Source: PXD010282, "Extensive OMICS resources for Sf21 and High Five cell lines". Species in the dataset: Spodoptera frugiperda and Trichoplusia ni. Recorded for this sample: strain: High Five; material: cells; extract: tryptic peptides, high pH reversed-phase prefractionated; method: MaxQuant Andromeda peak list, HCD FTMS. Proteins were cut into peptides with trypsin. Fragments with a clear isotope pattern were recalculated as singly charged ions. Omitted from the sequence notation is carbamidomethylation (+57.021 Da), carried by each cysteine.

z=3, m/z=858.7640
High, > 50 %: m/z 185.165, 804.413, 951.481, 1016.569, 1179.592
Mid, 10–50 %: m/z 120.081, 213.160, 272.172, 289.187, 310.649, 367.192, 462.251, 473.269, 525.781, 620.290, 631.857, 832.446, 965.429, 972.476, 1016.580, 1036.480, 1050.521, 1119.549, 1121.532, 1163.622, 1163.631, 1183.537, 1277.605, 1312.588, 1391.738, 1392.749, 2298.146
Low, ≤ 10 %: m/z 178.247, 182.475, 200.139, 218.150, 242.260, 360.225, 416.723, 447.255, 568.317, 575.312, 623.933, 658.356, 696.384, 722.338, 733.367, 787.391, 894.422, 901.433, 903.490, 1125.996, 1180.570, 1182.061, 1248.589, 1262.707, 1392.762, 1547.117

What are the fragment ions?
* 120.081 = imm(F)
* 185.165 = a2
* 200.139 = y2-H2O
* 213.160 = b2
* 218.150 = y2
* 289.187 = y3
* 360.225 = y4
* 416.723 = b7^2
* 447.255 = y5
* 473.269 = b8^2
* 575.312 = y6
* 620.290 = int. PNRHD
* 631.857 = b11^2
* 658.356 = y7-CH4SO
* 696.384 = b12^2
* 722.338 = y7
* 787.391 = y8-CH4SO
* 832.446 = b7
* 901.433 = y9-CH4SO
* 965.429 = y9
* 972.476 = y10-CH4SO
* 1016.569 = b9
* 1036.480 = y10
* 1119.549 = y11-CH4SO
* 1163.631 = b10
* 1183.537 = y11
* 1248.589 = y12-CH4SO
* 1262.707 = b11
* 1312.588 = y12
* 1391.738 = b12
* 1392.749 = b12 M+1

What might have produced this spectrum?
LVPNRHDIAFVEFANEM[+15.9949]QSAAAK
Assignment confidence: 99%

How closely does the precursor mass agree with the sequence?
Since the calculated m/z is 858.7638, the error works out to +0.2 ppm.